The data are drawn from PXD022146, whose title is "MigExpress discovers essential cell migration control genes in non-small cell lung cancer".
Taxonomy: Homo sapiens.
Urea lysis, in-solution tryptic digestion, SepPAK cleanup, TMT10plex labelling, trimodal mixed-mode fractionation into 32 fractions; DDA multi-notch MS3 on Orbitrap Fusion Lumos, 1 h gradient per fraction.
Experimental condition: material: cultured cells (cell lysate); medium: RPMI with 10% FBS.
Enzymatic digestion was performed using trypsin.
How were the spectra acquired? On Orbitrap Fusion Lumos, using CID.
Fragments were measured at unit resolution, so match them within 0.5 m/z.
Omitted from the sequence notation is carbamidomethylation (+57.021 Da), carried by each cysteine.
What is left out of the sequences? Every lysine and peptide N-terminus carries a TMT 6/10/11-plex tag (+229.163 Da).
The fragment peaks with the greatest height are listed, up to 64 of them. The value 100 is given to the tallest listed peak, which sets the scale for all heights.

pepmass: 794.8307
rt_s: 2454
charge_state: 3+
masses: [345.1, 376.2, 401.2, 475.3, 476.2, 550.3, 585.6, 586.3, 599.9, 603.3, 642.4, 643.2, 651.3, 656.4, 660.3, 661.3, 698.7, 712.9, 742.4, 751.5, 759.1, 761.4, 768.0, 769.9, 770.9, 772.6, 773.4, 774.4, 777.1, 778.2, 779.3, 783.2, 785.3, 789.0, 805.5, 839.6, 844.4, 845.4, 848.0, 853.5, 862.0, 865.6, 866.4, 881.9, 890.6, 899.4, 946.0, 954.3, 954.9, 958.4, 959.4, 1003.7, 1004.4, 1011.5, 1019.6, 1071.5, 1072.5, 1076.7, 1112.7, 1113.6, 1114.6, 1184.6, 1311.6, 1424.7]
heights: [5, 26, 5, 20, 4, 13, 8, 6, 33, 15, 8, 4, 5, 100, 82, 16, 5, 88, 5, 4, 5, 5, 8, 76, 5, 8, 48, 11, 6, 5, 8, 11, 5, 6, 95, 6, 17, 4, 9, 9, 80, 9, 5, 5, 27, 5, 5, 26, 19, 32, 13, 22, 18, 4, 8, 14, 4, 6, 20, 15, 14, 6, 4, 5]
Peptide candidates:
1. DVKPSNVLINALGQVK, 99%
Mods: only the fixed ones
Formula: C99[13C]12H191N24[15N]3O29
Calculated mass: 2381.4615 Da
Share of listed intensity explained: 79%
Bonds covered: 12 of 15
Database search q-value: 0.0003
Source protein: Dual specificity mitogen-activated protein kinase kinase 6 (MAP2K6, P52564)
Precursor neutral mass: 2381.470 Da
Residues the ladder does not order: V2-K3, P4-N6
Fragment annotation: 345.1 b1, 376.2 y1, 401.2 b3^2+, 475.3 y2, 476.2 y2 M+1, 550.3 b6^2+, 586.3 y3-17, 599.9 b7^2+, 603.3 y3, 642.4 y10^2+ or y4-18, 656.4 b8^2+, 660.3 y4, 661.3 y4 M+1, 712.9 b9^2+, 769.9 b10^2+, 773.4 y5, 774.4 y5 M+1, 805.5 b11^2+, 844.4 y6, 845.4 y6 M+1, 853.5 b12-17^2+ or b12-18^2+, 862.0 b12^2+, 890.6 b13^2+, 954.3 b14^2+, 958.4 y7, 959.4 y7 M+1, 1004.4 b15^2+, 1019.6 y15^2+, 1071.5 y8, 1072.5 y8 M+1, 1184.6 y9, 1311.6 b8, 1424.7 b9